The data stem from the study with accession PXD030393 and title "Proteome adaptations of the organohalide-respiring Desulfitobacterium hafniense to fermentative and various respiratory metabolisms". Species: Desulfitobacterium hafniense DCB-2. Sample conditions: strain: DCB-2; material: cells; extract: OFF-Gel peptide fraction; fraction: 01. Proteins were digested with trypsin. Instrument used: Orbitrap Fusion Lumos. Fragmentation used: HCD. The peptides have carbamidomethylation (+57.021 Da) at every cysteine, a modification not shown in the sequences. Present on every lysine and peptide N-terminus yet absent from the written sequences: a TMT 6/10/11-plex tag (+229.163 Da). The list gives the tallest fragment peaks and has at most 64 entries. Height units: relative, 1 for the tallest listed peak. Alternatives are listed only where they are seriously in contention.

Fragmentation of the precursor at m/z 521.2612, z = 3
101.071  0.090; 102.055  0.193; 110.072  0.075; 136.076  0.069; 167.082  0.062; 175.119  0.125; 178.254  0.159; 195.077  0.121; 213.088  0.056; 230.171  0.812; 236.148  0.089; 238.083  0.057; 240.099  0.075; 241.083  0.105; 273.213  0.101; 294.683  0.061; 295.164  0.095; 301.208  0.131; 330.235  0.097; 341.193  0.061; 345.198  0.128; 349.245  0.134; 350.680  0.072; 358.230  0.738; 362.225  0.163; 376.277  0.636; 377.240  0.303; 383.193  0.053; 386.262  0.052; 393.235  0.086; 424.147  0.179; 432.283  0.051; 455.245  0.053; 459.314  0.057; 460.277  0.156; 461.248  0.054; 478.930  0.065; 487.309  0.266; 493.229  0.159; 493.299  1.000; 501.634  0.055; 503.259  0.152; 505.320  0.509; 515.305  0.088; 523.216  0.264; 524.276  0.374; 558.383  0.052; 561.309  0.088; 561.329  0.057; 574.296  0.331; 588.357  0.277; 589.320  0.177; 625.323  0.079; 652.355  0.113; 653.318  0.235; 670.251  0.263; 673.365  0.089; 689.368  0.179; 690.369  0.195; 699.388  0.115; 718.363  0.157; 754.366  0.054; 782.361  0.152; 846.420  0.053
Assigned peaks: y1 +K at 376.277; y2 +E at 505.320; y3 +M[+15.9949] at 652.355; b1 +F at 377.240; b2 +M[+15.9949] at 524.276; b3 +E at 653.318; b4 +E at 782.361; y2-18 at 487.309; y3-64 at 588.357; b2-64 at 460.277; b3-64 at 589.320; b4-64 at 718.363; b5-64 at 846.420; a1 at 349.245; a3 at 625.323; a4 at 754.366; immonium Q at 101.071; immonium E at 102.055; intact tag at 230.171
Candidates, best first:
1. FM[+15.9949]EEQM[+15.9949]EK (99%)
Modifications: oxidation on M2 and oxidation on M6 | Theoretical neutral mass: 1560.7570 Da | Share of listed intensity explained: 43% | Protein: ATP-dependent DNA helicase RecG (Dhaf_3834, B8FS62) | Position in protein: 590-597 | Taxon: Desulfitobacterium hafniense | Measured neutral mass: 1560.762 Da | Order not shown by the fragments: none